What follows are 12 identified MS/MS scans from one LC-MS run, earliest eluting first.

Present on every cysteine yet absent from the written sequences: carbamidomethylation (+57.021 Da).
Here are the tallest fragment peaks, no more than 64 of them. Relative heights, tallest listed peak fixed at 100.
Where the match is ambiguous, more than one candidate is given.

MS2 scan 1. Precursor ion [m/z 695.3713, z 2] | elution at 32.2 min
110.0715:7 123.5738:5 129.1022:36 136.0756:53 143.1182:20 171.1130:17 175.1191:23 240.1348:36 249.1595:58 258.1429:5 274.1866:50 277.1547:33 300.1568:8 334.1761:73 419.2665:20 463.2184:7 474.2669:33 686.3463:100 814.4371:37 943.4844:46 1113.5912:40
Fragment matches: Y immonium 136.0756 | GI-CO internal 143.1182 | GI internal 171.1130 | y1 175.1191 | EK-H2O internal 240.1348 | a2 249.1595 | EK internal 258.1429 | y2 274.1866 | b2 277.1547 | GIE internal 300.1568 | b3 334.1761 | YGIE internal 463.2184 | y4 474.2669 | y6 686.3463 | y7 814.4371 | y8 943.4844 | y10 1113.5912
First choice: LYGIEKPDAEVR (0.99)

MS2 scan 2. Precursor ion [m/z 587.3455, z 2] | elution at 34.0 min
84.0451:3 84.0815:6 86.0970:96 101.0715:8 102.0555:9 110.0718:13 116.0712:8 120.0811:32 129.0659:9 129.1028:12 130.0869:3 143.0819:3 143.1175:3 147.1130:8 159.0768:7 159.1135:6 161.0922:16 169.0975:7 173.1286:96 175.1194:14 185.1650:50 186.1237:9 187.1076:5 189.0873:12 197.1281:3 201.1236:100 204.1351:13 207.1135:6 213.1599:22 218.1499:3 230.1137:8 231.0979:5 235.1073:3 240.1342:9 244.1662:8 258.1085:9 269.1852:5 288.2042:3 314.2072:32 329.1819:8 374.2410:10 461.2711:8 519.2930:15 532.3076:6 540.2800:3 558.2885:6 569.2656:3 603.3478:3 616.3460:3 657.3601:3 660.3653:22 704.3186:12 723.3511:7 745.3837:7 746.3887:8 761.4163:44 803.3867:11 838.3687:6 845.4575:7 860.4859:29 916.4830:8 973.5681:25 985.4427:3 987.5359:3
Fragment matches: K-NH3 immonium 84.0815 | L/I immonium 86.0970 | GA-CO internal 101.0715 | GA internal 129.0659 | y1-H2O 129.1028 | y1-NH3 130.0869 | AA internal 143.0819 | y1 147.1130 | TG internal 159.0768 | a2 173.1286 | VI-CO internal 185.1650 | y2-H2O 186.1237 | y2-NH3 187.1076 | b2 201.1236 | y2 204.1351 | VI internal 213.1599 | TGA internal 230.1137 | b3 314.2072 | VTGA internal 329.1819 | y4 374.2410 | y5 461.2711 | y6 532.3076 | y7 603.3478 | y8 660.3653 | y9 761.4163 | y10 860.4859 | y11 973.5681
First choice: TVIVTGAASGIGK (0.99)

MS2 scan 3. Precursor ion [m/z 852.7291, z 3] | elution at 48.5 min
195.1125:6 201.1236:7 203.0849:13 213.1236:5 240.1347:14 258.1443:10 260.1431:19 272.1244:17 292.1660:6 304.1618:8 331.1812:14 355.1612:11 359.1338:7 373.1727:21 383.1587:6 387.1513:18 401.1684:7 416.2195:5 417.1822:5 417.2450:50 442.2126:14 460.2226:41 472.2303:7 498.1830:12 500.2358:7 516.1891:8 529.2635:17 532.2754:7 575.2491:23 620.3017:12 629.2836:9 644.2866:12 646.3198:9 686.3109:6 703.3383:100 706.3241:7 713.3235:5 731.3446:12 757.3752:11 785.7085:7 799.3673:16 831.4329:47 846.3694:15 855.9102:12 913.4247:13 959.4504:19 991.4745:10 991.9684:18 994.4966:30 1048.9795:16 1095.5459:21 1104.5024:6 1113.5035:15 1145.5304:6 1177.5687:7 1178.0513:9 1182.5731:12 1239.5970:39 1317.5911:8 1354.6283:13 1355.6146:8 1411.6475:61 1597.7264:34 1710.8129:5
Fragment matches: b2 203.0849 | KE-H2O internal 240.1347 | KE internal 258.1443 | MK internal 260.1431 | DGV internal 272.1244 | YK internal 292.1660 | y2 304.1618 | b3 331.1812 | KED-H2O internal 355.1612 | WGD internal 359.1338 | KED internal 373.1727 | DGVD internal 387.1513 | EDGV internal 401.1684 | y7++ 416.2195 | y3 417.2450 | b4-H2O 442.2126 | b4 460.2226 | y4 532.2754 | b5 575.2491 | y11++ 620.3017 | y5-NH3 629.2836 | y5 646.3198 | y6-NH3 686.3109 | y6 703.3383 | y13++ 706.3241 | b7-H2O 713.3235 | b7 731.3446 | y14++ 799.3673 | y7 831.4329 | b8 846.3694 | y15++ 855.9102 | y16++ 913.4247 | b9 959.4504 | y18++ 991.4745 | y18++ isotope 991.9684 | y8 994.4966 | y19++ 1048.9795 | y9 1095.5459 | y20-H2O++ 1104.5024 | y20++ 1113.5035 | b10 1145.5304 | y10 1182.5731 | y11 1239.5970 | b12 1317.5911 | y12 1354.6283 | y13 1411.6475 | y14 1597.7264 | y15 1710.8129
First choice: AMKEDGVDIWGDGSTYKGNDIER (0.99)

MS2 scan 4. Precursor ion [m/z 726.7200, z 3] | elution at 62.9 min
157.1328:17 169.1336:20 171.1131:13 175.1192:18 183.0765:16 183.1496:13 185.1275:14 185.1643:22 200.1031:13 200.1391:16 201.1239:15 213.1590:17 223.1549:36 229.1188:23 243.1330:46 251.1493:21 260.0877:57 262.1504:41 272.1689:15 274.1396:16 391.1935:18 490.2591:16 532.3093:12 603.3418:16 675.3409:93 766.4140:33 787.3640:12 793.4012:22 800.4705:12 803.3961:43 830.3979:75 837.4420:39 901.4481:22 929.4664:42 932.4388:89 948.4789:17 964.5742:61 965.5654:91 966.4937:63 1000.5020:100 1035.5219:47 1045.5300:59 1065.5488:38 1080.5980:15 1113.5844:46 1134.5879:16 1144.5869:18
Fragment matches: y4 532.3093 | y5 603.3418 | y6 766.4140 | b8 830.3979 | y7 837.4420 | b9 929.4664 | y8-H2O 948.4789 | y8 966.4937 | b10 1000.5020 | y9 1065.5488 | b11 1113.5844
First choice: LTGRSDEAVALVEAYAKEQK (0.90)
Apparently also in the isolation window: NPKPCPVLEVIEQGQVESR (3+, m/z 727.05): y1 175.1192 | y2 262.1504 | y3 391.1935 | y4 490.2591 | y6 675.3409 | b7 793.4012 | y7 803.3961 | y8 932.4388 | b9 1035.5219 | y9 1045.5300 | b10 1134.5879 | y10 1144.5869

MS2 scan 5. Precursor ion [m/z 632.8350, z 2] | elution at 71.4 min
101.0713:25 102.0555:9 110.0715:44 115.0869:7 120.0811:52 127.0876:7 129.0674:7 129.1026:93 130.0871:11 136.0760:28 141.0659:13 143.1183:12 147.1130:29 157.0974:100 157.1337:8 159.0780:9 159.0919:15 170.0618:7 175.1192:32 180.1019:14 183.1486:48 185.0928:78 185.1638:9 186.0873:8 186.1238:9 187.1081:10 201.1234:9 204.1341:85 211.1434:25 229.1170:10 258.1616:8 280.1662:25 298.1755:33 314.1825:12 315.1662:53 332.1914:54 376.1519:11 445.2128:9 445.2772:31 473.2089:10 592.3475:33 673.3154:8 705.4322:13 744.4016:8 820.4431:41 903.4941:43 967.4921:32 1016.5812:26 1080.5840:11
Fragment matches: Q immonium 101.0713 | F immonium 120.0811 | y1-H2O 129.1026 | y1-NH3 130.0871 | y1 147.1130 | a2 157.0974 | PL-CO internal 183.1486 | b2 185.0928 | QG internal 186.0873 | y2-H2O 186.1238 | y2-NH3 187.1081 | DI-CO internal 201.1234 | y2 204.1341 | PL internal 211.1434 | DI internal 229.1170 | b3-H2O 280.1662 | b3 298.1755 | y3-H2O 314.1825 | y3-NH3 315.1662 | y3 332.1914 | LM(+15.99)D internal 376.1519 | b4 445.2128 | y4 445.2772 | PLM(+15.99)D internal 473.2089 | y5 592.3475 | b6 673.3154 | y6 705.4322 | y7 820.4431 | y8-CH4SO 903.4941 | y8 967.4921 | y9-CH4SO 1016.5812 | y9 1080.5840
First choice: SPLM(+15.99)DIFIQGK (0.99)

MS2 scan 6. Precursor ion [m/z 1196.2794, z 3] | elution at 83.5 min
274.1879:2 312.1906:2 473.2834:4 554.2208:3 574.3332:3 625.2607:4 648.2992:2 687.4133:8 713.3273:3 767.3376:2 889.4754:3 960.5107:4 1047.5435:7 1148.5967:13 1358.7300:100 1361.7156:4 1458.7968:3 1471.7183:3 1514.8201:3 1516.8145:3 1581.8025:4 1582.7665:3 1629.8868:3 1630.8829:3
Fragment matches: y2 274.1879 | PIT internal 312.1906 | y4 473.2834 | b7-NH3 554.2208 | y5 574.3332 | b8-NH3 625.2607 | y6 687.4133 | b9 713.3273 | b10-NH3 767.3376 | y8 889.4754 | y9 960.5107 | y10 1047.5435 | y11 1148.5967 | y13 1358.7300 | y15 1514.8201 | b18 1581.8025
First choice: ANEGGAAAAAGIKEGDVVTEFNGVPITSASDLTAQVR (0.90)

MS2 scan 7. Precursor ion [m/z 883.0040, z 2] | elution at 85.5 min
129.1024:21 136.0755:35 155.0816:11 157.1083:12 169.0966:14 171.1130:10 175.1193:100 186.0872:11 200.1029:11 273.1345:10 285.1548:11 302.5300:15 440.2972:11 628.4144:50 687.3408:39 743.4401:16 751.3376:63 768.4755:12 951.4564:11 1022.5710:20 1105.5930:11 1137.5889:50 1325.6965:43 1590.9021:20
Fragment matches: y1-H2O 157.1083 | PA internal 169.0966 | AV internal 171.1130 | y1 175.1193 | b4 440.2972 | y6 628.4144 | y7 743.4401 | b10 1022.5710 | b11 1137.5889 | y13 1325.6965 | b16 1590.9021
First choice: RAIVPAEAVDDVIAAVR (0.90)

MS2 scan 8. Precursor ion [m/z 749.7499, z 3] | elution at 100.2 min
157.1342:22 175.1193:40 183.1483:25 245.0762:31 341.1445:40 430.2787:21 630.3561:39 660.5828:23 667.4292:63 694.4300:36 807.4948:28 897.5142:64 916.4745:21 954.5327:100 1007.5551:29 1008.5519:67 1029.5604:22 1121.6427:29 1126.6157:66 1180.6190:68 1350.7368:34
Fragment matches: y1 175.1193 | ED internal 245.0762 | y4 430.2787 | y6 630.3561 | b6 694.4300 | b7 807.4948 | y9 897.5142 | y10 954.5327 | b10 1180.6190 | b12 1350.7368
First choice: ERVLPVLEDELGPGIAEALAR (0.90)

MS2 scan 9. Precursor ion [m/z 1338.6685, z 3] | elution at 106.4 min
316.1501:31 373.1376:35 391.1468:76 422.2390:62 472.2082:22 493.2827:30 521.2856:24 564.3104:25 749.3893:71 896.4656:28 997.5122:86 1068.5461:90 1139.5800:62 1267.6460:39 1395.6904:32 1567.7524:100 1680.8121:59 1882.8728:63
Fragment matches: SEV internal 316.1501 | b4-H2O 373.1376 | b4 391.1468 | y3 422.2390 | b5-H2O 472.2082 | y4 493.2827 | y5 564.3104 | y7 749.3893 | y8 896.4656 | y9 997.5122 | y10 1068.5461 | y11 1139.5800 | y12 1267.6460 | y13 1395.6904 | y15 1567.7524 | y16 1680.8121 | b18 1882.8728
First choice: SSSEVYGAAEDSSLLRETPIAGILGDQQAATFGQAAFQK (0.90)

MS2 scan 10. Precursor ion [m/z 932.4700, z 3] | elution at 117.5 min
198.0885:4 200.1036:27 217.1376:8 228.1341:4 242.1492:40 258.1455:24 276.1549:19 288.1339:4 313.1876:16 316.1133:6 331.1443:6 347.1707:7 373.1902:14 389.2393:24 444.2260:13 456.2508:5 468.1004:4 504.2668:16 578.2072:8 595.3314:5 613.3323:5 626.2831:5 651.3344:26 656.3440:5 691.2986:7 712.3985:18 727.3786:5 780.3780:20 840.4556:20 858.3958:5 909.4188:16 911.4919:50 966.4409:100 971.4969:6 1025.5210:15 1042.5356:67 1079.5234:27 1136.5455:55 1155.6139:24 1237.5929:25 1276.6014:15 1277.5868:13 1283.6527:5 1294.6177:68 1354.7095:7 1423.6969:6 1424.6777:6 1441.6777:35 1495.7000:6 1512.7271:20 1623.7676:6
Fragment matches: QA internal 200.1036 | VQ internal 228.1341 | b3 242.1492 | y2-H2O 258.1455 | y2 276.1549 | IQA internal 313.1876 | GEE internal 316.1133 | QAM internal 331.1443 | QAF internal 347.1707 | MIQ internal 373.1902 | y3 389.2393 | QAMI internal 444.2260 | b9++ 456.2508 | y4 504.2668 | b6 613.3323 | y5 651.3344 | b7 712.3985 | y6 780.3780 | b8 840.4556 | y7 909.4188 | b9 911.4919 | y8 966.4409 | b10 1042.5356 | y9 1079.5234 | y10 1136.5455 | b11 1155.6139 | y11 1237.5929 | y12-H2O 1276.6014 | y12-NH3 1277.5868 | y12 1294.6177 | b13 1354.7095 | y13 1441.6777 | y14-NH3 1495.7000 | y14 1512.7271 | y15-NH3 1623.7676
First choice: ALGNKEVQAMIQAFGTGIGEEFDIEK (0.99)

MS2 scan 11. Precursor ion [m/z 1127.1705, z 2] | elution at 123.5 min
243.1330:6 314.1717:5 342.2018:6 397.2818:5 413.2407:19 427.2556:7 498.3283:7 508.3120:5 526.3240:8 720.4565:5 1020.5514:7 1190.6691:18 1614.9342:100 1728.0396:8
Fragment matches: b2 243.1330 | b3 342.2018 | LVAL internal 397.2818 | b4 413.2407 | DIVV internal 427.2556 | a5 498.3283 | b5-H2O 508.3120 | b5 526.3240 | y6 720.4565 | y10 1020.5514 | y12 1190.6691 | y16 1614.9342 | y17 1728.0396
First choice: ELVALLPTLLGLGAGDIVVHPR (0.90)

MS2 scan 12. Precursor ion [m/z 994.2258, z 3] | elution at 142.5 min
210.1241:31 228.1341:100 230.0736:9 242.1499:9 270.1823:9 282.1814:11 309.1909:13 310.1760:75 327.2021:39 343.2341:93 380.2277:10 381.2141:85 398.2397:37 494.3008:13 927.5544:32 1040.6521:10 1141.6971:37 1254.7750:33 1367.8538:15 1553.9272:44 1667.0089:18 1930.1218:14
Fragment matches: b2-H2O 210.1241 | b2 228.1341 | LAG internal 242.1499 | VVA internal 270.1823 | b3-H2O 309.1909 | b3-NH3 310.1760 | b3 327.2021 | y3 343.2341 | b4-H2O 380.2277 | b4-NH3 381.2141 | b4 398.2397 | b5-NH3 494.3008 | y8 927.5544 | y9 1040.6521 | y10 1141.6971 | y11 1254.7750 | y12 1367.8538 | y14 1553.9272 | y15 1667.0089
First choice: QVVALAGDGGLAMMLGELLTLTQNKLPVK (0.90)

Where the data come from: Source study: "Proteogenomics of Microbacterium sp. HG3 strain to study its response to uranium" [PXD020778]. organism=Microbacterium sp. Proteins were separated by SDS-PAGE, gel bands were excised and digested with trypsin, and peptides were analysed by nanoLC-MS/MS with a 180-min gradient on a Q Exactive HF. The sample: strain: HG3. Digestion was done with trypsin. Instrument = Q Exactive HF.